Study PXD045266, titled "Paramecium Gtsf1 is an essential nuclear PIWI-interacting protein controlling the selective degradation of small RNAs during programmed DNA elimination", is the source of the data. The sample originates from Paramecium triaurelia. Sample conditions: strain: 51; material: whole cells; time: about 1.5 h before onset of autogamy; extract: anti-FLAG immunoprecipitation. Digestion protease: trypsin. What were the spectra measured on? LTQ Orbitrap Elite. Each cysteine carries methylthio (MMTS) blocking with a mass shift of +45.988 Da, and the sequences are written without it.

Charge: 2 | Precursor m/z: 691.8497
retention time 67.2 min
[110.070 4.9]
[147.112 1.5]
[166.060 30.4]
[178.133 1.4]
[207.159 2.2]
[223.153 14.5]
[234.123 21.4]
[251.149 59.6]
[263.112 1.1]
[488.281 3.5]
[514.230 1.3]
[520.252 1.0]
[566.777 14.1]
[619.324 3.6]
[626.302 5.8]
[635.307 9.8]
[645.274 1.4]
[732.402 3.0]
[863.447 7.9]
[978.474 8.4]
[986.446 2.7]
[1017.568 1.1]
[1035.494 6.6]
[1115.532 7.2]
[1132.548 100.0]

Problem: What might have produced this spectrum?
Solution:
1. IHPGN[Deamidated]MLMGNGLK (secure, 99%)

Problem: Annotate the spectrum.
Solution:
| m/z | ion |
|---|---|
| 110.07 | immonium H |
| 147.11 | y1 |
| 223.15 | a2 |
| 251.15 | b2 |
| 488.28 | y5 |
| 514.23 | PGN[Deamidated]ML internal |
| 520.25 | b5 |
| 566.78 | y11^2 |
| 619.32 | y6 |
| 635.31 | y12^2 |
| 645.27 | PGN[Deamidated]MLM internal |
| 732.40 | y7 |
| 863.45 | y8 |
| 978.47 | y9 |
| 1035.49 | y10 |
| 1115.53 | y11-NH3 |
| 1132.55 | y11 |

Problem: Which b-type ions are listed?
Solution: b2 and b5.

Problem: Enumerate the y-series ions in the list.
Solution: y1, y5, y6, y7, y8, y9, y10, y11 and y12.

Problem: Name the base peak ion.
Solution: It is y11 at m/z 1132.548: the last 11 residues (PGNMLMGNGLK), charge 1+.